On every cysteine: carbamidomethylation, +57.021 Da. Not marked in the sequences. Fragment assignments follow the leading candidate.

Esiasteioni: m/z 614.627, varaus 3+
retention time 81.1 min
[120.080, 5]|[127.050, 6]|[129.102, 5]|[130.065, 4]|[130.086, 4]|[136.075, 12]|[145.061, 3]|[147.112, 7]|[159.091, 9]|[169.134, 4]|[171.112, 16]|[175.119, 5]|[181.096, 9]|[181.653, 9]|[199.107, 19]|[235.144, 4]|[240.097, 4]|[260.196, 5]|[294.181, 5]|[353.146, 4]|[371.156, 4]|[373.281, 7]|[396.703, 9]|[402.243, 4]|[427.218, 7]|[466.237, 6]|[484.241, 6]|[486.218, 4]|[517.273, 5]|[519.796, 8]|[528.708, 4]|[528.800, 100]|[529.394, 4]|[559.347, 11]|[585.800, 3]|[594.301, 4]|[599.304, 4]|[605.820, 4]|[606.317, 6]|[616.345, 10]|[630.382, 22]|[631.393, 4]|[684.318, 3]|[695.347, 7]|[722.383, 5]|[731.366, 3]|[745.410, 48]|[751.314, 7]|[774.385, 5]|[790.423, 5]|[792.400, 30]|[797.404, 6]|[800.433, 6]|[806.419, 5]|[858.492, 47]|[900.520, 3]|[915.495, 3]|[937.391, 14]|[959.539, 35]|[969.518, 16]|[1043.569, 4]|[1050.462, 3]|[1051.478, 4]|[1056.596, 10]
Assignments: 175.12 y1, 466.24 y4, 594.30 y5, 695.35 y6, 792.40 y7, 396.70 y7++, 751.31 b6, 937.39 b7, 1050.46 b8, 774.39 y7-H2O, 120.08 imm F, 136.08 imm Y, 159.09 imm W
Candidates, best first:
1) KFDCEAWIPTQGAYR, probability 99%
Elemental formula: C83H120N22O24S
Calculated monoisotopic mass: 1840.8567 Da
Share of listed intensity explained: 18%
Observed mass: 1840.859 Da
Residues whose order the peaks leave open: K1-A6, G12-Y14
Apparently also in the isolation window: GDPTLDAGELLK (2+, m/z 614.82): 147.11 y1, 260.20 y2, 371.16 b4, 373.28 y3, 484.24 b5, 559.35 y5, 630.38 y6, 745.41 y7, 858.49 y8, 959.54 y9, 1056.60 y10

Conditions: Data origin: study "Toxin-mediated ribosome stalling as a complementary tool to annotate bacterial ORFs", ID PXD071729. Organism: Mycobacterium tuberculosis H37Rv. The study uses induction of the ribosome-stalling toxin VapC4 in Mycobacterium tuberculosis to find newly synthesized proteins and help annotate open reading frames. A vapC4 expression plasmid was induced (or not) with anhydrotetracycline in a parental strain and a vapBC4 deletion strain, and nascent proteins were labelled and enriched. Digestion was done with trypsin. Measurements were performed with Orbitrap Eclipse as the instrument.